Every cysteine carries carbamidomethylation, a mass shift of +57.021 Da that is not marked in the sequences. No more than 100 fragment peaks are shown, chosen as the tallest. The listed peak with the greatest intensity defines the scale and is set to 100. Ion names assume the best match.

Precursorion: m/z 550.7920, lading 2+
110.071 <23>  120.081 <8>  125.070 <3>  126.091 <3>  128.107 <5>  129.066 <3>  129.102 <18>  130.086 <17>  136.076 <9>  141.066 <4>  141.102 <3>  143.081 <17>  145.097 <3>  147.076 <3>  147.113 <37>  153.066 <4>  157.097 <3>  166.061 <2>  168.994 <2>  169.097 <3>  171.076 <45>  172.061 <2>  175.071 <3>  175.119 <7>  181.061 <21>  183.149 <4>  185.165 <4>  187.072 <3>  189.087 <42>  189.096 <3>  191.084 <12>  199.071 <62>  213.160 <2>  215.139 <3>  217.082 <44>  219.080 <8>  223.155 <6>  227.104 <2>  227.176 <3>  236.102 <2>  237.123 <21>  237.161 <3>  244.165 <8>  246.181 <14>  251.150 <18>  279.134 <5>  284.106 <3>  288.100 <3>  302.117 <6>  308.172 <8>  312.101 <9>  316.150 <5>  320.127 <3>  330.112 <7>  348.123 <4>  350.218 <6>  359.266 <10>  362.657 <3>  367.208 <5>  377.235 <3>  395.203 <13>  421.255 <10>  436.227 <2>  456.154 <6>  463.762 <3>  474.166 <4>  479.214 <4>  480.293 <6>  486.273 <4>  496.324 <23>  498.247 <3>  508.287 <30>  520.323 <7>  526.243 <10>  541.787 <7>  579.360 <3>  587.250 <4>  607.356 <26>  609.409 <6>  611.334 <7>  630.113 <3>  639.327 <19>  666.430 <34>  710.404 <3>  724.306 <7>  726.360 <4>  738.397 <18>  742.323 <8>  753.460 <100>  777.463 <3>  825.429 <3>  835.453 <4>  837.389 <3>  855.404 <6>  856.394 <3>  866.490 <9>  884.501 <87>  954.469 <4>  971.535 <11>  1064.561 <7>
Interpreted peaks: 147.113 y1 +K, 246.181 y2 +V, 359.266 y3 +L, 496.324 y4 +H, 609.409 y5 +L, 666.430 y6 +G, 753.460 y7 +S, 377.235 y7^2+, 884.501 y8 +M, 971.535 y9 +S, 486.273 y9^2+, 217.082 b2 +(+42.01)-SS, 348.123 b3 +M, 742.323 b7, 855.404 b8 +L, 954.469 b9 +V, 129.102 y1-H2O, 130.086 y1-NH3, 866.490 y8-H2O, 199.071 b2-H2O, 330.112 b3-H2O, 474.166 b5-H2O, 587.250 b6-H2O, 724.306 b7-H2O, 362.657 b7-H2O^2+, 837.389 b8-H2O, 189.087 a2, 320.127 a3, 541.787 precursor-H2O^2+, 185.165 int. LV-CO, 191.084 int. SM-CO, 213.160 int. LV, 219.080 int. SM, 223.155 int. LH-CO, 251.150 int. LH, 308.172 int. GLH, 350.218 int. HLV, 395.203 int. SGLH, 421.255 int. GLHL, 110.071 Imm-H
Possible identities:
* (+42.01)-SSMSGLHLVK, leaning

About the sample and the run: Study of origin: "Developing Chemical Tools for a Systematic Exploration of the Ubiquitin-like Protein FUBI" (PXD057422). The material is from Homo sapiens. Sample details: strain: HEK293T; material: cell lysate pulldown; extract: neutravidin affinity pulldown. Proteins were cut into peptides with trypsin. Acquired on Orbitrap Exploris 480. Fragments with a clear isotope pattern were recalculated as singly charged ions.